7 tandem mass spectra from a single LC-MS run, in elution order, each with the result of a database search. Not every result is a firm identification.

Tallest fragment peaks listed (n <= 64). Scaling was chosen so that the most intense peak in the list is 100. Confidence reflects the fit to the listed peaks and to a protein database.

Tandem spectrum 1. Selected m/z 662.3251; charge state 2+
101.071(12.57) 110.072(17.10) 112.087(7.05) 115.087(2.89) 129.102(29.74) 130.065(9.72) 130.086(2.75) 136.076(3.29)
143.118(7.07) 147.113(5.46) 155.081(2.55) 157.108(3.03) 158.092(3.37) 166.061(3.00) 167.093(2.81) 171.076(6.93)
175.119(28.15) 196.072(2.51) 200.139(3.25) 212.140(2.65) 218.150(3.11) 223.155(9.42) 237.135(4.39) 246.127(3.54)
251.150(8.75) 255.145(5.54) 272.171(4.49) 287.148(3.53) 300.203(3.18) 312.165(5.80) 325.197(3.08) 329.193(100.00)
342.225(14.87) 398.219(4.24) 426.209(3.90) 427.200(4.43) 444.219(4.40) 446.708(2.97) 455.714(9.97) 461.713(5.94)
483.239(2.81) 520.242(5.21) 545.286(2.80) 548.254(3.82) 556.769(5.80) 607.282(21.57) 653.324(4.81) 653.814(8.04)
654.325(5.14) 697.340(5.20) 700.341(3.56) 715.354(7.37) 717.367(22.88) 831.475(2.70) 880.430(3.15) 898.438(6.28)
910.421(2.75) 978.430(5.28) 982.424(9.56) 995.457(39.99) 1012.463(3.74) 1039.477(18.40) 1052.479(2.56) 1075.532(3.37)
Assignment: KGRPYDYN[Deamidated]GPR
Assignment confidence: very high
Precursor error: -0.8 ppm | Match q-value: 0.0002 | Order not shown by the fragments: K1-R3, P4-D6
Annotation:
ion	m/z
y3	329.193
b8	995.457
y1	175.119
b6	717.367
y5	607.282
b3	342.225
y8	982.424
precursor-NH3++	653.814
immonium R-NH3	112.087
y3-NH3	312.165
y2-NH3	255.145
b8-NH3	978.430
precursor-H2O++	653.324
y2	272.171
y4	444.219
y4-H2O	426.209
b6-NH3	700.341
y1-NH3	158.092
immonium Y	136.076
b7	880.430
b3-NH3	325.197
y1-H2O	157.108
b9	1052.479
GP internal	155.081

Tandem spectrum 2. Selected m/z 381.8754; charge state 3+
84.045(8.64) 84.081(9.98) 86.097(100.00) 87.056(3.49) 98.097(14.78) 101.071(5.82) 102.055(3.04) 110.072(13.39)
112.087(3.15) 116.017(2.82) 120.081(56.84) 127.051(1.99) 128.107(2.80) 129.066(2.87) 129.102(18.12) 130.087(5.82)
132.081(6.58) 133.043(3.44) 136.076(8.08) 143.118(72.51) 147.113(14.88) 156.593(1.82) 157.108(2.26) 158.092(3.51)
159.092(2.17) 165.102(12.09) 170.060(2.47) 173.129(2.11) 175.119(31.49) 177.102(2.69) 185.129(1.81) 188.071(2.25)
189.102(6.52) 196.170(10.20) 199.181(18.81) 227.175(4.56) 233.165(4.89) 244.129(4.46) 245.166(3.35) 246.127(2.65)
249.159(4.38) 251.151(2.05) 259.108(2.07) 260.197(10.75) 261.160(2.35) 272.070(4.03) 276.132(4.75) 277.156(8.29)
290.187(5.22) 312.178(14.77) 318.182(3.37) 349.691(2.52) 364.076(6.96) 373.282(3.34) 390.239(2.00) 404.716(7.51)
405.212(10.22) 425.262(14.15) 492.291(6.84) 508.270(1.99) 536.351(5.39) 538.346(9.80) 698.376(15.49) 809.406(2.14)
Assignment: [Carbamidomethyl]-LFQC[Carbamidomethyl]LLHR
Assignment confidence: moderate
Annotation:
ion	m/z
immonium L/I	86.097
a1	143.118
immonium F	120.081
y1	175.119
LL-CO internal	199.181
y5	698.376
y2	312.178
y3	425.262
immonium H	110.072
y6-NH3++	405.212
y4	538.346
immonium Q-NH3	84.045
immonium Q	101.071
a2	290.187
FQ internal	276.132
LL internal	227.175
y1-NH3	158.092
immonium C(cam)	133.043
b2	318.182
immonium R-NH3	112.087
y5++	349.691
y1-H2O	157.108
y6-NH3	809.406
LH internal	251.151
y2++	156.593

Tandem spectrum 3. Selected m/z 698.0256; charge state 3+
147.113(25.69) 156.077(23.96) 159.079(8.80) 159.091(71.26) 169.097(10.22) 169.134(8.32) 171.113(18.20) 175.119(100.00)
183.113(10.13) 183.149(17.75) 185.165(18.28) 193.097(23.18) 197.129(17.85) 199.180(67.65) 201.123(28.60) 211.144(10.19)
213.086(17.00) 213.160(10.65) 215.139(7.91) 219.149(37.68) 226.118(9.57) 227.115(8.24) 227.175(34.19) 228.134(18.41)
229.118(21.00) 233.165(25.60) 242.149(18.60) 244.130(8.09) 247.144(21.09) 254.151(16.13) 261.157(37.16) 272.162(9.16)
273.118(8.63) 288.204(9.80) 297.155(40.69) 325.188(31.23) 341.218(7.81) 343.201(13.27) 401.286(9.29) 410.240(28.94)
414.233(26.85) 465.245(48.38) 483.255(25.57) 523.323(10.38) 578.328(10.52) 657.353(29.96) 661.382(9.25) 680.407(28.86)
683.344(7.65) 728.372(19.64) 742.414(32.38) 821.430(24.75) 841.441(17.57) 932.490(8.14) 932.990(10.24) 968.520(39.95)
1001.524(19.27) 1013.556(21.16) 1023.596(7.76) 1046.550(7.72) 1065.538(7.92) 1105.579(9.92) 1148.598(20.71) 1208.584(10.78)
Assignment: [Carbamidomethyl]-LTAASVGVQGSGWGWLGFNK
Assignment confidence: high
Precursor error: +0.6 ppm | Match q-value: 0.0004 | Order not shown by the fragments: S5-G7, V8-Q9, G10-W13, G14-W15, G17-F18
Annotation:
ion	m/z
immonium W	159.091
y4	465.245
y2	261.157
b3-H2O	325.188
b7	657.353
b4	414.233
y1	147.113
b5-H2O	483.255
y7	821.430
b1	171.113
b2-H2O	254.151
b3	343.201
y11	1208.584
y5	578.328
b2	272.162
QGS internal	273.118
y2-NH3	244.130

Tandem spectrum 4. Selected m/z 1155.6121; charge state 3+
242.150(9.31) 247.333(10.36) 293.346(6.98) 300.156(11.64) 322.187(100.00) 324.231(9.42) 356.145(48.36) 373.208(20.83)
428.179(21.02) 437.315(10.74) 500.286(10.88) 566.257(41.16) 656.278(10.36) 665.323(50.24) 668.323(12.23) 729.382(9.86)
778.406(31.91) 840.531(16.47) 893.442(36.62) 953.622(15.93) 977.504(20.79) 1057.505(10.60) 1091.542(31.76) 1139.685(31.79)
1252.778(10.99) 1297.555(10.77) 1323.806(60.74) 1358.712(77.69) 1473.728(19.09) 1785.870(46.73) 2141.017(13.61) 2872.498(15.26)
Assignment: KFLQPLLIGELAPEEPSQDGPLNAQLVEDFR with an M+1 precursor
Assignment confidence: high
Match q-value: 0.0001 | Order not shown by the fragments: K1-L7, G9-E10, P13-E15, P16-Q18, G20-L22, A24-Q25, E28-D29, F30-R31
Annotation:
ion	m/z
y2	322.187
y12	1358.712
b12	1323.806
y5	665.323
PEE internal	356.145
y16	1785.870
y4	566.257
y16++	893.442
y6	778.406
b10	1139.685
y9	1091.542
PSQD internal	428.179
y8	977.504
y13	1473.728
b7	840.531
b8	953.622
y19	2141.017
IGE internal	300.156
b11	1252.778
b4-NH3	500.286
PLLI internal	437.315
PLL internal	324.231
LQ internal	242.150

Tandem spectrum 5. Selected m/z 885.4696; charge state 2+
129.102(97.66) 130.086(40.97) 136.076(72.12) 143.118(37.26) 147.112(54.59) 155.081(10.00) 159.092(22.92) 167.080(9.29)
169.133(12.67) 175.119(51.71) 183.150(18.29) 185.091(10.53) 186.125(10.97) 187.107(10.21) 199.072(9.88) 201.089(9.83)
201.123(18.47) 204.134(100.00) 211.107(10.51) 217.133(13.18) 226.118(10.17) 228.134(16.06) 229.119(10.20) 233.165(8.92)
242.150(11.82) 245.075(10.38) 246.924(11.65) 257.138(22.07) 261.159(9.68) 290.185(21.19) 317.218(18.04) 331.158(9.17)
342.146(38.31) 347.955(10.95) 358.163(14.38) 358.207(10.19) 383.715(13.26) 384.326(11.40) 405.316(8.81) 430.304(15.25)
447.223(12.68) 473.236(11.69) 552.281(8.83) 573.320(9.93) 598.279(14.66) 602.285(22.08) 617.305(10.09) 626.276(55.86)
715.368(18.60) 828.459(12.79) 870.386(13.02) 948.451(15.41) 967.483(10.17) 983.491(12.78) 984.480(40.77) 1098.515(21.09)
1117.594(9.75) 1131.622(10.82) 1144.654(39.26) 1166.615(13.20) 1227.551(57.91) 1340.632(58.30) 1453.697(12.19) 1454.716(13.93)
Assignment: C[Pyro-carbamidomethyl]VVFHPFLDEILIGK
Assignment confidence: moderate
Annotation:
ion	m/z
y2	204.134
y1-H2O	129.102
b11	1340.632
b10	1227.551
b5	626.276
y1	147.112
y1-NH3	130.086
y10	1144.654
b3	342.146
PFLDE internal	602.285
b9	1098.515
PFLDEI internal	715.368
y3	317.218
y4	430.304
a5	598.279
LDE internal	358.163
b7	870.386
b8	983.491
b12	1453.697
PFLD internal	473.236
y2-H2O	186.125
y2-NH3	187.107

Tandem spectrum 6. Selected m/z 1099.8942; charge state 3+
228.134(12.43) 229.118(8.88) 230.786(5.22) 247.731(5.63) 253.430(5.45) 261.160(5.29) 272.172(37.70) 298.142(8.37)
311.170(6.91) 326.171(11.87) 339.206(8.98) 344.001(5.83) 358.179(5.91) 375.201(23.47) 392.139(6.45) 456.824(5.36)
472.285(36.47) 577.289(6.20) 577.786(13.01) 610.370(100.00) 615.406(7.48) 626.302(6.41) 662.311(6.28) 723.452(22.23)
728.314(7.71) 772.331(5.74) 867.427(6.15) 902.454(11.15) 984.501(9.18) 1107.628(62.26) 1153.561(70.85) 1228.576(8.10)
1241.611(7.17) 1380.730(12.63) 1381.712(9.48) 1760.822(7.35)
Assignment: NIFLGEVEVPLDTWDWGSEPTWLPLQPR with an M+3 precursor
Assignment confidence: high
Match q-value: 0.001 | Order not shown by the fragments: N1-I2, L4-E8, V9-W16, G17-E19, P20-W22, P24-Q26, P27-R28
Annotation:
ion	m/z
y5	610.370
y9	1107.628
y2	272.172
b3	375.201
y6	723.452
y12	1380.730
b2	228.134
EVP internal	326.171
b8	902.454
b9-NH3	984.501
EV internal	229.118
b3-NH3	358.179
IF internal	261.160

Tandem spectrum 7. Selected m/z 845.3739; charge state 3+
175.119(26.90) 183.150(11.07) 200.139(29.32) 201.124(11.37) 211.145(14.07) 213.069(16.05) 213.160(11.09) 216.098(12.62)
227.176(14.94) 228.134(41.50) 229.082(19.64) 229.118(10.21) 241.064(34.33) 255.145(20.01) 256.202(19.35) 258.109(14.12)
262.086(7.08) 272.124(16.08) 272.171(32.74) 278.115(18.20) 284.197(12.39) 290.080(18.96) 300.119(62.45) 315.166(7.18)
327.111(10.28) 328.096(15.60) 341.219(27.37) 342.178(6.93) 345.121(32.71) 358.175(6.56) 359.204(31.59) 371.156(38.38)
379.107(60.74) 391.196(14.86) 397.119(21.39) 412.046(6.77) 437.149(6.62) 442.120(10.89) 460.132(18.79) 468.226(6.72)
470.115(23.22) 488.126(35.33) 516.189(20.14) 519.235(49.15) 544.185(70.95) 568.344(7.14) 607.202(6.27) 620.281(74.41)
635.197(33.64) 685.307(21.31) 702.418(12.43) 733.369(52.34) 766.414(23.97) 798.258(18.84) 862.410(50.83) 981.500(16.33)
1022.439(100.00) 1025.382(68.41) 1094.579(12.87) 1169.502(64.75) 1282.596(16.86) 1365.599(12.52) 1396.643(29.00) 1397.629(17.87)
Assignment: C[Pyro-carbamidomethyl]PSC[Carbamidomethyl]FYNLLNLFC[Carbamidomethyl]ELTC[Carbamidomethyl]SPR
Assignment confidence: moderate
Annotation:
ion	m/z
y8	1022.439
y5	620.281
b8	1025.382
y9	1169.502
y6	733.369
y7	862.410
y4	519.235
NL internal	228.134
b4	488.126
b2	241.064
b5	635.197
y2	272.171
PSC[Carbamidomethyl] internal	345.121
y3	359.204
NL-CO internal	200.139
y11	1396.643
NLL internal	341.219
y1	175.119
b4-H2O	470.115
y2-NH3	255.145
C[Carbamidomethyl]E internal	290.080
b6	798.258
a4	460.132
YN internal	278.115
y10	1282.596
a2	213.069
b3	328.096
LL internal	227.176
YNL internal	391.196
b11	1365.599
PSC[Carbamidomethyl]-H2O internal	327.111
TC[Carbamidomethyl] internal	262.086
y3-NH3	342.178
FC[Carbamidomethyl]E internal	437.149
a5	607.202

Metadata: Species sampled: Homo sapiens. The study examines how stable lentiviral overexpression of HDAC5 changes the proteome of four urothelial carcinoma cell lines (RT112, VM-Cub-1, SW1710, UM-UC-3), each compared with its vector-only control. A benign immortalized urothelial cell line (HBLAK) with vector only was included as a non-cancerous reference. Sample details: strain: HBLAK; material: cultured cells; genotype: empty vector control; health: benign urothelial; medium: CnT-Prime epithelial culture medium. Proteins were cut into peptides with trypsin. Fragmentation by HCD; spectra measured on Q Exactive.